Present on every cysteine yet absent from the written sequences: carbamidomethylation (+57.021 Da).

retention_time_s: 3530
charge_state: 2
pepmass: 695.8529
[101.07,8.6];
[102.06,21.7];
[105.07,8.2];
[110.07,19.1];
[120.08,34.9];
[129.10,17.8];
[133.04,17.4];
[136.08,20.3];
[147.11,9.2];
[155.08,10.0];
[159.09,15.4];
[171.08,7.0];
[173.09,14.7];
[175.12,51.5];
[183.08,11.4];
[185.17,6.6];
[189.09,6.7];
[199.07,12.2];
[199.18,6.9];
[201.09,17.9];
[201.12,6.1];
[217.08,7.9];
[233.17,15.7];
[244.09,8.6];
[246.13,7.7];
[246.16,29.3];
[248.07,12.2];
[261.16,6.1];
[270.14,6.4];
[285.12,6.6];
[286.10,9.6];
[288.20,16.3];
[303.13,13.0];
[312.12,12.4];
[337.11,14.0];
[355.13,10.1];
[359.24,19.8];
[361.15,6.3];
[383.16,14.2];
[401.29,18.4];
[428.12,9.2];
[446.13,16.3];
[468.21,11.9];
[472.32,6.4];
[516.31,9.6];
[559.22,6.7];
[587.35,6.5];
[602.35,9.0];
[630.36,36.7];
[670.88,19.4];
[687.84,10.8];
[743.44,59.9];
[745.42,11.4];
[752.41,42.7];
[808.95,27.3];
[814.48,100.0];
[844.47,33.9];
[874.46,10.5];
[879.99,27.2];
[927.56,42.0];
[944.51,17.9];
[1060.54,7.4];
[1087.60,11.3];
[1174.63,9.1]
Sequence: ESSCLALNDLLR [firm]
Modifications: only the fixed ones | Precursor mass error: -0.7 ppm | Share of listed intensity explained: 42% | Backbone bonds with an ion: 10 of 11 | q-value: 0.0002 | Species: Mus musculus | Precursor neutral mass: 1389.691 Da | Order taken from the database: E1-S2
Fragment annotation:
  102.06 a1
  133.04 imm C(cam)
  175.12 y1
  189.09 a2
  199.07 b2-H2O
  217.08 b2
  286.10 b3-H2O
  288.20 y2
  361.15 internal SCL
  401.29 y3
  446.13 b4-H2O
  516.31 y4
  559.22 b5-H2O
  630.36 y5
  743.44 y6
  814.48 y7
  927.56 y8
  1087.60 y9
  1174.63 y10

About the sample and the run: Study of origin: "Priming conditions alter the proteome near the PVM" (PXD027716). Species: Mus musculus. Experimental condition: strain: T. gondii ME49 expressing GFP and luciferase; material: bone marrow-derived dendritic cells; treatment: Toxoplasma gondii infection; time: 2 h post-infection. The peptides result from digestion with trypsin. Measured on Q Exactive HF (HCD).